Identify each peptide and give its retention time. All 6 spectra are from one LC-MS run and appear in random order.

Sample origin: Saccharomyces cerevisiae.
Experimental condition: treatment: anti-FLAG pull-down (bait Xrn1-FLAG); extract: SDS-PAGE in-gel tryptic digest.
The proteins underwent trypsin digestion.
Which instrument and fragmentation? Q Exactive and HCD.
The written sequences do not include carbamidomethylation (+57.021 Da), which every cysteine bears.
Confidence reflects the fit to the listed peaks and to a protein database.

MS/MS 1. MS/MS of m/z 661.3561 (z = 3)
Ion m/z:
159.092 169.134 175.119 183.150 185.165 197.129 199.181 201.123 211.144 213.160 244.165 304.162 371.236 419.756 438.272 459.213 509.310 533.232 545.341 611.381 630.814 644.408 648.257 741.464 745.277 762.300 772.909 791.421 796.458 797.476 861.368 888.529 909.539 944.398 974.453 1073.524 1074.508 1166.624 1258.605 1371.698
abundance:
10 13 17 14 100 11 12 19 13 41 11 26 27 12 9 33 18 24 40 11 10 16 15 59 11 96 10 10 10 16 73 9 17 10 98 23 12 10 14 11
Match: VISTPIINAVLVNDNDER
Confidence in the match: 0.99
Peak identities: y1 = 175.119, y2 = 304.162, y4 = 533.232, y5 = 648.257, y6 = 762.300, y7 = 861.368, y8 = 974.453, y9 = 1073.524, y11 = 1258.605, y12 = 1371.698, y14^2 = 791.421, b2 = 213.160, b6 = 611.381, b9 = 909.539, y6-17 = 745.277, a2 = 185.165, int. PI-28 = 183.150, int. IS = 201.123, int. PI = 211.144, int. PIIN = 438.272, int. PIINA = 509.310
Eluted at 101.3 min

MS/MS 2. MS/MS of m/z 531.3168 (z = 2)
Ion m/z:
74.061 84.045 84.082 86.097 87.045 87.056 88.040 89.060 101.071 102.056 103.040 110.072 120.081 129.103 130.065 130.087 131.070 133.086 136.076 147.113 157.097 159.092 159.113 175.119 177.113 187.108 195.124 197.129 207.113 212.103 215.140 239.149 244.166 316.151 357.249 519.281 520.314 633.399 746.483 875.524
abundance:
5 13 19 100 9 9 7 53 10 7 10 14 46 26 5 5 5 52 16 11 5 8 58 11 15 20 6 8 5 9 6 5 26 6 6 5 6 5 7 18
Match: SVELLYLPK
Confidence in the match: 0.99
Peak identities: y1 = 147.113, y2 = 244.166, y3 = 357.249, y4 = 520.314, y5 = 633.399, y6 = 746.483, y7 = 875.524, b2 = 187.108, b3 = 316.151, y1-18 = 129.103, y1-17 = 130.087, a2 = 159.113, int. ELLY = 519.281, immonium E-18 = 84.045, immonium K-17 = 84.082, immonium L/I = 86.097, immonium E = 102.056, immonium Y = 136.076
Eluted at 94.2 min

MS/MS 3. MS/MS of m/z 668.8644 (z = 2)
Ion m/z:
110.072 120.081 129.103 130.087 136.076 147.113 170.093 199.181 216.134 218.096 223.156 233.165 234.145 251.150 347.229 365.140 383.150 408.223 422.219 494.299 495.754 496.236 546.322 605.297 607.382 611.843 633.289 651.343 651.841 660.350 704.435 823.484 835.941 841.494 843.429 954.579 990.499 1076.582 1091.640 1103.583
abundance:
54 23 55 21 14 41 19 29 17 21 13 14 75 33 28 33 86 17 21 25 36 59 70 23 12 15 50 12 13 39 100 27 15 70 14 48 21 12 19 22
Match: NMHLHPLFLSK
Confidence in the match: 0.99
Peak identities: y1 = 147.113, y2 = 234.145, y3 = 347.229, y4 = 494.299, y5 = 607.382, y6 = 704.435, y7 = 841.494, y8 = 954.579, y9 = 1091.640, y9^2 = 546.322, y10^2 = 611.843, b3 = 383.150, b4 = 496.236, b5 = 633.289, b7 = 843.429, b7^2 = 422.219, b8 = 990.499, b8^2 = 495.754, b9 = 1103.583, y1-18 = 129.103, y1-17 = 130.087, y2-18 = 216.134, y7-18 = 823.484, b3-18 = 365.140, a2 = 218.096, a5 = 605.297, prec-17^2 = 660.350, int. HL-28 = 223.156, int. HL = 251.150, immonium H = 110.072, immonium F = 120.081
Eluted at 82.8 min

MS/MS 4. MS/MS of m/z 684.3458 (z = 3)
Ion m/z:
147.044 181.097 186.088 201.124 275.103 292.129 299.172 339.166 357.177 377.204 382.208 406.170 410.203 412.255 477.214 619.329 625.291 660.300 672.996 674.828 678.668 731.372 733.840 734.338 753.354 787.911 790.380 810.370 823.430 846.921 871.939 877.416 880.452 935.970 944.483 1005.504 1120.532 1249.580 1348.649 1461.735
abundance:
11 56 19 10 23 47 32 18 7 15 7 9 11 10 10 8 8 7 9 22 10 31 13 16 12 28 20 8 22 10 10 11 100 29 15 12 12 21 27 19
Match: YQNAIIVEDKEELETEK
Confidence in the match: 0.99
Peak identities: y3 = 377.204, y5 = 619.329, y7 = 877.416, y8 = 1005.504, y9 = 1120.532, y10 = 1249.580, y10^2 = 625.291, y11 = 1348.649, y11^2 = 674.828, y12 = 1461.735, y12^2 = 731.372, y13^2 = 787.911, y14^2 = 823.430, y15^2 = 880.452, y16^2 = 944.483, b2 = 292.129, b3 = 406.170, b4 = 477.214, y15-17^2 = 871.939, y16-17^2 = 935.970, b2-17 = 275.103, prec-17^3 = 678.668, int. NA = 186.088, int. NAI = 299.172, int. NAII = 412.255
Eluted at 79.8 min

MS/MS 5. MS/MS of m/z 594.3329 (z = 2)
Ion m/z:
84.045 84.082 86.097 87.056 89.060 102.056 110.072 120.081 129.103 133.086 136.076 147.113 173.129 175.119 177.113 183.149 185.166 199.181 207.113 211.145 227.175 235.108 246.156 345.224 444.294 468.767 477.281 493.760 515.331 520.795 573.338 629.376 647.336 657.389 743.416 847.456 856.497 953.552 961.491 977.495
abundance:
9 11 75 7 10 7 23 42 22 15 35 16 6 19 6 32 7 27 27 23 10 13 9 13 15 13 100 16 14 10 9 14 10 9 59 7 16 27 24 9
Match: FSPLNNAVVAR
Confidence in the match: 0.99
Peak identities: y1 = 175.119, y2 = 246.156, y3 = 345.224, y4 = 444.294, y5 = 515.331, y6 = 629.376, y7 = 743.416, y8 = 856.497, y9 = 953.552, y9^2 = 477.281, y10^2 = 520.795, b2 = 235.108, y9-17^2 = 468.767, a2 = 207.113, int. PL-28 = 183.149, int. PL = 211.145, immonium L/I = 86.097, immonium N = 87.056, immonium F = 120.081
Eluted at 79.8 min

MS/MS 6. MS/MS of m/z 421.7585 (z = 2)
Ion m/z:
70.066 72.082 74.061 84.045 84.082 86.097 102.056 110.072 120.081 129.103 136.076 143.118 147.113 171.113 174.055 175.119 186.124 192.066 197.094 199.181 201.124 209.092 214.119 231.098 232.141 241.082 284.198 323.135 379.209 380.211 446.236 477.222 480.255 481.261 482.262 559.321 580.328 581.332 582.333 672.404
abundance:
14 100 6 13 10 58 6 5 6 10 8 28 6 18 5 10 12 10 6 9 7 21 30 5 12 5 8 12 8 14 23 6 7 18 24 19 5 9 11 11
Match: AVILSPSR
Confidence in the match: 0.98
Peak identities: y1 = 175.119, y4 = 446.236, y5 = 559.321, y6 = 672.404, b2 = 171.113, b3 = 284.198, a2 = 143.118, int. LS = 201.124, immonium P = 70.066, immonium V = 72.082, immonium L/I = 86.097
Eluted at 64.6 min